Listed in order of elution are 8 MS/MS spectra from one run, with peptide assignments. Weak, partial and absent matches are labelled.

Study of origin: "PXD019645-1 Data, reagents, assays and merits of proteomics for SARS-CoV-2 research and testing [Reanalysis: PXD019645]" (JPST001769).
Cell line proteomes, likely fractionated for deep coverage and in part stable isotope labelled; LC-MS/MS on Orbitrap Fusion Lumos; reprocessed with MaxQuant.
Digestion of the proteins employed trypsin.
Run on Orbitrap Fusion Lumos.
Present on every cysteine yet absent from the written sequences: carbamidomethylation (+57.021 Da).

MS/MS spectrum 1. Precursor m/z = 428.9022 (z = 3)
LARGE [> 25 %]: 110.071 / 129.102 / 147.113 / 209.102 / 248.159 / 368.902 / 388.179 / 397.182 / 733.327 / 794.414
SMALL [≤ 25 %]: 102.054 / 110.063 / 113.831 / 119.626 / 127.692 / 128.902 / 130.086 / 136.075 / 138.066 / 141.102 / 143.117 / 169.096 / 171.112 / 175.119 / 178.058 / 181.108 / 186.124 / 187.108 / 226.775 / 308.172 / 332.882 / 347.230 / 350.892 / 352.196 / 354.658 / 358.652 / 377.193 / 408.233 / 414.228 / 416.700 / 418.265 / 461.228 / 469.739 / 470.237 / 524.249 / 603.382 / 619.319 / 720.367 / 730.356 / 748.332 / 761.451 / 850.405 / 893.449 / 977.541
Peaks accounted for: none made
First choice: unassigned

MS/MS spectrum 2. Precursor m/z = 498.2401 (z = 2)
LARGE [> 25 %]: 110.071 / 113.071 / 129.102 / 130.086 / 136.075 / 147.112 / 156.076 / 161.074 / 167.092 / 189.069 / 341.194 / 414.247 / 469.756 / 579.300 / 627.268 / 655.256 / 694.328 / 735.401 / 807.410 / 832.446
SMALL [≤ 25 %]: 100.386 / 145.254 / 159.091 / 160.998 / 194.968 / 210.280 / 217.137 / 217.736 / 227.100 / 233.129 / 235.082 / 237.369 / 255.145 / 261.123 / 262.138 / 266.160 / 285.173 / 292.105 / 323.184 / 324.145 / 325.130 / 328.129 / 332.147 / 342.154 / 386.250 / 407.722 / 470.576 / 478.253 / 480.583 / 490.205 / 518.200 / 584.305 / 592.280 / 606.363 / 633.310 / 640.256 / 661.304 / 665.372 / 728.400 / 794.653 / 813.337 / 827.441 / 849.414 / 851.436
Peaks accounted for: none made
First choice: no reliable match

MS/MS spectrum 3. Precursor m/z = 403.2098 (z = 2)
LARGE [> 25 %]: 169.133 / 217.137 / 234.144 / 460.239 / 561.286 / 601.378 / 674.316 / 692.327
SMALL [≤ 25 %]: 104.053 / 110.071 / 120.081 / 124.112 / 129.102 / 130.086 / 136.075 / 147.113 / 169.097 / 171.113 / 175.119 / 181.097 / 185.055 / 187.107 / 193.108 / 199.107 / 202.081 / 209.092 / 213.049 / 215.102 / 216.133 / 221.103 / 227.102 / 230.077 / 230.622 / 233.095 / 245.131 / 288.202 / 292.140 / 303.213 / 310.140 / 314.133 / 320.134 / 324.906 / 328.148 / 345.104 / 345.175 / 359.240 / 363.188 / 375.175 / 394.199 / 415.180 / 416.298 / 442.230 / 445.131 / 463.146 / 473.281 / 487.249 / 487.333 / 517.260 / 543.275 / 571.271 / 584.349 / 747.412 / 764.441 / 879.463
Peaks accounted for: {"y1 +K": 147.113, "y2 +S": 234.144, "y3 +E": 363.188, "y4 +P": 460.239, "y4²⁺": 230.622, "y5 +T": 561.286, "y6 +M": 692.327, "b2 +LM": 245.131, "y1-H2O": 129.102, "y1-NH3": 130.086, "y2-H2O": 216.133, "y3-H2O": 345.175, "y4-H2O": 442.230, "y5-H2O": 543.275, "y6-H2O": 674.316, "a2": 217.137, "prec-H2O²⁺": 394.199, "internal TP-CO": 171.113, "internal TP-H2O": 181.097, "internal TP": 199.107, "internal PE-H2O": 209.092, "internal PE": 227.102, "internal MT": 233.095, "internal TPE-H2O": 310.140, "internal PES": 314.133, "internal TPE": 328.148, "internal TPES": 415.180, "immonium M": 104.053}
First choice: LMTPESK (highly likely, 95%)
Theoretical neutral mass: 804.4051 Da
Bonds covered: 6 of 6

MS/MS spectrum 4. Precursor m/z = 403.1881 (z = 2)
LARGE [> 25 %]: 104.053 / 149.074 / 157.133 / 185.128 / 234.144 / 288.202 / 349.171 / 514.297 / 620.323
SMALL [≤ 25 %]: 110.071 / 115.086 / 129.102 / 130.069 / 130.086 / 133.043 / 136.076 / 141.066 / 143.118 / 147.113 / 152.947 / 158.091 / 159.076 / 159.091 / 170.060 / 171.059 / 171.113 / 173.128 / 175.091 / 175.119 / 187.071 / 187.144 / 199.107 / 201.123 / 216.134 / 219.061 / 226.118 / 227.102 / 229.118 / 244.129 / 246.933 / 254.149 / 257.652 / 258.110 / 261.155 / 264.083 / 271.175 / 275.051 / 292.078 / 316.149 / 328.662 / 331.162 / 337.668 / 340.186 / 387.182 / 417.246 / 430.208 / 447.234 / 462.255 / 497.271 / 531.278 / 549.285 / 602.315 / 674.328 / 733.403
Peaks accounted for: none made
First choice: none found

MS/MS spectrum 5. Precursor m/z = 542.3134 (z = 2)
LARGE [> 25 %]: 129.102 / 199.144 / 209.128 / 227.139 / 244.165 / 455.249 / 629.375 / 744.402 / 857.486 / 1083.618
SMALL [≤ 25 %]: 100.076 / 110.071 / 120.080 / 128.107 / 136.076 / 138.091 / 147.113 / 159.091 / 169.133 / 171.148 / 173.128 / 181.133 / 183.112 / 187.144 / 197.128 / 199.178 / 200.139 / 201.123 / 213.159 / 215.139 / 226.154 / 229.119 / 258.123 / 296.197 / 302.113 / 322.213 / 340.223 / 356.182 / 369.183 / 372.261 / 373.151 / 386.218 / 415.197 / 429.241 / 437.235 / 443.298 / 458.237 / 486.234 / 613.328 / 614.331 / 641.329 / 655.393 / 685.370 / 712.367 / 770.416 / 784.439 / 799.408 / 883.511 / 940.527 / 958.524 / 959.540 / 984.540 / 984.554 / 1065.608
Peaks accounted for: none made
First choice: unknown

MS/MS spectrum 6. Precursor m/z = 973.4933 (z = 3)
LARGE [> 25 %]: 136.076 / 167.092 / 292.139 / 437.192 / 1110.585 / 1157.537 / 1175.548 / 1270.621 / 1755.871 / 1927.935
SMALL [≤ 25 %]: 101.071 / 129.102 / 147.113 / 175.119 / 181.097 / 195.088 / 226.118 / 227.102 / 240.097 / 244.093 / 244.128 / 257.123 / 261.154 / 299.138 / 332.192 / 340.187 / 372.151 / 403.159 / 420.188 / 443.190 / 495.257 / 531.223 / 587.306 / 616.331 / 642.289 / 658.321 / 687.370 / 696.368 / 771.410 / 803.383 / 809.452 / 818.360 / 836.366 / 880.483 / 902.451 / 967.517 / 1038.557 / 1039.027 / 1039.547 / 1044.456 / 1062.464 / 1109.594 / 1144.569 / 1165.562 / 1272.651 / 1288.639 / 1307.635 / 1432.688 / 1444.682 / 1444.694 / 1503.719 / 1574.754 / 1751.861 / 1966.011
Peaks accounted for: none made
First choice: not identified

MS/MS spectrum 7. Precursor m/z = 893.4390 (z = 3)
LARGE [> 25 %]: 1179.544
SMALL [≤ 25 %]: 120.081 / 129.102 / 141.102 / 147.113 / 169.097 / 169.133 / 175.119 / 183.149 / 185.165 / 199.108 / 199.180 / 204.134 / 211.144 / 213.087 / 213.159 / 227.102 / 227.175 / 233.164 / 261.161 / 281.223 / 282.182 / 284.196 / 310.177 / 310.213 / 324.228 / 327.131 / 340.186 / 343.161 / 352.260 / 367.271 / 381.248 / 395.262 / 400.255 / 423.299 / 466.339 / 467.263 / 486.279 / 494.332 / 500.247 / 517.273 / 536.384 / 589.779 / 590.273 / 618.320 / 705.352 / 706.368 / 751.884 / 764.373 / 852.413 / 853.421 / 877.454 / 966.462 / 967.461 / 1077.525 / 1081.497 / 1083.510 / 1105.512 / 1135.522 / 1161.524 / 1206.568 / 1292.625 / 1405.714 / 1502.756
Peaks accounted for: none made
First choice: unidentified

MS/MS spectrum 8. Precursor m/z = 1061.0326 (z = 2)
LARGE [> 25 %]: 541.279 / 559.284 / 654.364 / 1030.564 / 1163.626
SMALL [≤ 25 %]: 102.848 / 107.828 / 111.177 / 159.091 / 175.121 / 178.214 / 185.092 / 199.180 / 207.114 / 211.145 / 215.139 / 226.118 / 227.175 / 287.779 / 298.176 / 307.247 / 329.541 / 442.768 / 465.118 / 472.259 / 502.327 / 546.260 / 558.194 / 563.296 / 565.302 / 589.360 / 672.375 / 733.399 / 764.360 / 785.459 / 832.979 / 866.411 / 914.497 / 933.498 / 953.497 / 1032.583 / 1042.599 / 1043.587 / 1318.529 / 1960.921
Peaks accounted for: none made
First choice: no confident match